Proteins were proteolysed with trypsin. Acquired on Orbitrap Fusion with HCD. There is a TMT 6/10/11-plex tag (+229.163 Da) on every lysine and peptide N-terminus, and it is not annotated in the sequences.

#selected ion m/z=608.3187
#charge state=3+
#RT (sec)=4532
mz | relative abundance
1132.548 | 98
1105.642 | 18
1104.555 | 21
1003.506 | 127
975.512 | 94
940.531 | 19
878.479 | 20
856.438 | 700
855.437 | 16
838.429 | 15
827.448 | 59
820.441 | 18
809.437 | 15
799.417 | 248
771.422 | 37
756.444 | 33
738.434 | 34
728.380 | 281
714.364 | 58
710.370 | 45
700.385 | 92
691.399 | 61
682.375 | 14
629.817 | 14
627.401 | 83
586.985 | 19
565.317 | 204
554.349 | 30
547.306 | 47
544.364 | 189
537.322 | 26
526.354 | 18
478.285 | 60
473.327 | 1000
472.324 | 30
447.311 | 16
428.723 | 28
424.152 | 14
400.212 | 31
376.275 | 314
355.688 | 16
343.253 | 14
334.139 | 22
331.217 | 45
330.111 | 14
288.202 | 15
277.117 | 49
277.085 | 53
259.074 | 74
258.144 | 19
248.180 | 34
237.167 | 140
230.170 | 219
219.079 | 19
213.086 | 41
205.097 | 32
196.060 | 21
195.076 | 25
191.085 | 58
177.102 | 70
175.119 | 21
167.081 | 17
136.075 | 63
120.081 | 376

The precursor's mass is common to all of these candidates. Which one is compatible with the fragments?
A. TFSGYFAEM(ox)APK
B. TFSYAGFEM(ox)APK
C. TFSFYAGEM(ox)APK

The peptide is TFSYAGFEM(ox)APK (B). For the b and y ions, the match counts are 12 for A, 15 for B and 12 for C.

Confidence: 0.99
Explained peaks:
- immonium F, 120.081
- immonium Y, 136.075
- int(GF-CO), 177.102
- int(M(ox)A-CO), 191.085
- int(GF), 205.097
- int(M(ox)A), 219.079
- whole tag, 230.170
- y2++, 237.167
- int(EM(ox)-H2O), 259.074
- int(EM(ox)), 277.085
- int(FE), 277.117
- b1, 331.217
- int(GFE), 334.139
- y1, 376.275
- int(FEM(ox)), 424.152
- y2, 473.327
- b2, 478.285
- y3-H2O, 526.354
- a3, 537.322
- y3, 544.364
- b3-H2O, 547.306
- b3, 565.317
- precursor-CH4SO+++, 586.985
- y4-CH4SO, 627.401
- y9++, 629.817
- y4, 691.399
- a4, 700.385
- b4-H2O, 710.370
- b4, 728.380
- y5-CH4SO, 756.444
- a5, 771.422
- b5, 799.417
- y5, 820.441
- b6-H2O, 838.429
- b6, 856.438
- a7, 975.512
- b7, 1003.506
- a8, 1104.555
- b8, 1132.548